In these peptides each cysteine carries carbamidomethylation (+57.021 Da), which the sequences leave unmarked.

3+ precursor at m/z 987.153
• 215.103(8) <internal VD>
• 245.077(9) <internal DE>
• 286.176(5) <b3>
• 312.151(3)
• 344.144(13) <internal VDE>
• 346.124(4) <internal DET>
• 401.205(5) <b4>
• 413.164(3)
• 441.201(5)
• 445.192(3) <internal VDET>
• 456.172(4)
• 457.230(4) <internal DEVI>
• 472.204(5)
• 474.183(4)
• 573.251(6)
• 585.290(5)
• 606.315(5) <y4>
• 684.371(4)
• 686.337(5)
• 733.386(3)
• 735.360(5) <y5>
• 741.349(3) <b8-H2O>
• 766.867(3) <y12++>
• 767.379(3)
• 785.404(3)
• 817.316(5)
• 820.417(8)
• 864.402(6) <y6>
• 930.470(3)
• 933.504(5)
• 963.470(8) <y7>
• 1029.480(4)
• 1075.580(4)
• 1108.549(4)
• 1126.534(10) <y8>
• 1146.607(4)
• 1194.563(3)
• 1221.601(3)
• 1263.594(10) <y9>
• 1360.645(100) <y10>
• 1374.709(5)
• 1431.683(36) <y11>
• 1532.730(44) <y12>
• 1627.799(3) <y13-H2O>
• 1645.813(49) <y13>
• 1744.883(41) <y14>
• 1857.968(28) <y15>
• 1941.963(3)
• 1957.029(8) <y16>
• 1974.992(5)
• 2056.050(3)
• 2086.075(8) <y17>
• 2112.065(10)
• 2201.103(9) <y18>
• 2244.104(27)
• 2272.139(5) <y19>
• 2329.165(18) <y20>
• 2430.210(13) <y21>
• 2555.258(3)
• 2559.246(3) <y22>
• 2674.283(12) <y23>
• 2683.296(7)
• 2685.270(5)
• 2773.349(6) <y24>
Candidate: SVVDETGADEVIVLTAPHYVEEFFHR
Estimated probability: 0.99
Chemical formula: C134H199N33O43
Explained intensity: 75%
Bonds covered: 21 of 25
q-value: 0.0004
Source protein: Indole-3-glycerol phosphate synthase (SRIMR7_08615, A0ABY3YXV2)
Protein positions: 108-133
Species: Streptomyces rimosus
Measured neutral mass: 2958.437 Da
Order taken from the database: S1-V2, F23-R26

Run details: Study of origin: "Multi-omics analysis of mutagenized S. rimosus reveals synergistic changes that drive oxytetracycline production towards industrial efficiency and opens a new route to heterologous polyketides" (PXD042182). This one is from Streptomyces rimosus subsp. rimosus. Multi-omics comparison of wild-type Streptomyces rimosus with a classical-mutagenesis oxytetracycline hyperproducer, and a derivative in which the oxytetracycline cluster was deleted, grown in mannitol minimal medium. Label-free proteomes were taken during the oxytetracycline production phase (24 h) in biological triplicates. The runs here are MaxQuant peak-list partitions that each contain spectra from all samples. Sample details: material: cells. Proteins were subjected to digestion with trypsin. The instrument in this experiment was Q Exactive HF. Multiply charged fragments may be listed at their singly charged m/z, since the data were charge-deconvoluted.